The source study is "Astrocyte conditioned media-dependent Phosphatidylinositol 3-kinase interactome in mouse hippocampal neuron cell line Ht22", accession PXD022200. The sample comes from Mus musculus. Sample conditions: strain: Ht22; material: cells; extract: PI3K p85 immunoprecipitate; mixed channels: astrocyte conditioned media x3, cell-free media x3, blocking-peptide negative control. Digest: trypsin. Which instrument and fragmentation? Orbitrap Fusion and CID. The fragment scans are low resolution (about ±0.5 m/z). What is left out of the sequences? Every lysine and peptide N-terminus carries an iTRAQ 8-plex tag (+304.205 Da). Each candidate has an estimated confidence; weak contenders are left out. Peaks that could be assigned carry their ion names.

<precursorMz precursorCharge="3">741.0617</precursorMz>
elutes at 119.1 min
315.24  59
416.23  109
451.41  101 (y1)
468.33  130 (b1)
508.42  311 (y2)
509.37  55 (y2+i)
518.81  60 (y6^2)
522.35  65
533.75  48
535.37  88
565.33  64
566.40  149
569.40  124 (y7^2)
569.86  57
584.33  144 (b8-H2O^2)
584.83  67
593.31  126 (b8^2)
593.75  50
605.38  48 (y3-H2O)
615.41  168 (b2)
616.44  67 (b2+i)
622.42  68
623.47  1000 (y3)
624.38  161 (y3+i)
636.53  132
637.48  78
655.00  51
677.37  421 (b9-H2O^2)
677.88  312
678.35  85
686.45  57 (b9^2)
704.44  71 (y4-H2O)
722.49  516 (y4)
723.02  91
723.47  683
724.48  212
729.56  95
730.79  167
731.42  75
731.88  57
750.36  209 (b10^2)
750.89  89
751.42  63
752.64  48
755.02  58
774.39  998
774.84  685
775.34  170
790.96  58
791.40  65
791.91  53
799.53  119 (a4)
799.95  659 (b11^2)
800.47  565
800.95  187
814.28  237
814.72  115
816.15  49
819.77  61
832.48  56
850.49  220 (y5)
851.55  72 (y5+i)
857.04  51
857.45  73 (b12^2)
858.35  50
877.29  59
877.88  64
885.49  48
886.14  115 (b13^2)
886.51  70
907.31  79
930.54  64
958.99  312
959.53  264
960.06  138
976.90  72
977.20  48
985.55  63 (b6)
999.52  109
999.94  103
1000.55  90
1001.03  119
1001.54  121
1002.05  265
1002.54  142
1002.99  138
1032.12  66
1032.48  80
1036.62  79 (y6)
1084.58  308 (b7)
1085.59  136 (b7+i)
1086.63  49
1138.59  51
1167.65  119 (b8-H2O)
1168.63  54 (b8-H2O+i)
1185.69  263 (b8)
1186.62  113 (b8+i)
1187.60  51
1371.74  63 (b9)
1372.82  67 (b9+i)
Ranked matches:
  YFPDGTVTWQVDGK (prob. 0.99)
Mods: only the fixed ones
Elemental formula: C89[13C]14H153N23[15N]2O29
Precursor error: -2.0 ppm
Explained intensity: 41%
Bond coverage: 10 of 13
Precursor neutral mass: 2220.163 Da